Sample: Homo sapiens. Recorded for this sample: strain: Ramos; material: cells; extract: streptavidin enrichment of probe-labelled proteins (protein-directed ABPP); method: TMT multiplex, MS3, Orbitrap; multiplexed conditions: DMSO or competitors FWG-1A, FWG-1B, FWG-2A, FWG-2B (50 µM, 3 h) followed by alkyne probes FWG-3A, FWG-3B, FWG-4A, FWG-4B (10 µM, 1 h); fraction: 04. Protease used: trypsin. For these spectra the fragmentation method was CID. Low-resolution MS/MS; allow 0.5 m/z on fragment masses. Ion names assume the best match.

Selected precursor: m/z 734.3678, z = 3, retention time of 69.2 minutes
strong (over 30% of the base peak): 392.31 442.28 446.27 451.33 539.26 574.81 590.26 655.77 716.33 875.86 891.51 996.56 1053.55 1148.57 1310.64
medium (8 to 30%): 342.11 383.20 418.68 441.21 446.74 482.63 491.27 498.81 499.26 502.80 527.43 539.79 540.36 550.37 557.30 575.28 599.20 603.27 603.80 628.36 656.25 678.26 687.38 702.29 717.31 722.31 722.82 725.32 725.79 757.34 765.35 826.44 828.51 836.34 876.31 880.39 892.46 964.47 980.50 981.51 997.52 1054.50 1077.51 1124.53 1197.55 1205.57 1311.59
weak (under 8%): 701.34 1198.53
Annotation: [(442.28, "y4"), (557.30, "y5 +D"), (628.36, "y6 +A"), (757.34, "y7 +E"), (828.51, "y8 +A"), (996.56, "y10 +PA"), (498.81, "y10(2+)"), (1053.55, "y11 +G"), (527.43, "y11(2+)"), (1124.53, "y12 +A"), (891.51, "y19(2+)"), (765.35, "b5"), (836.34, "b6 +A"), (964.47, "b7 +Q"), (1077.51, "b8 +L"), (1148.57, "b9 +A"), (574.81, "b9(2+)"), (1205.57, "b10 +G"), (603.27, "b10(2+)"), (687.38, "b12(2+) +PA"), (722.82, "b13(2+) +A"), (880.39, "b16(2+) +EAD"), (392.31, "a1"), (539.26, "y5-18 or b8(2+)"), (997.52, "y10 M+1"), (1054.50, "y11 M+1")]
Putative peptide: (tmtpro)-DC(cam)GGAAQLAGPAAEADPLGR, very high, 99%
Elemental formula: C85[13C]7H150N26[15N]2O32S
Monoisotopic mass: 2200.0867 Da
Error: -2.3 ppm
Share of listed intensity explained: 48%
Bonds covered: 12 of 19
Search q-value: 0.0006
Species: Homo sapiens
Stretches of unproven order: C2-A5, P11-A12, P17-R20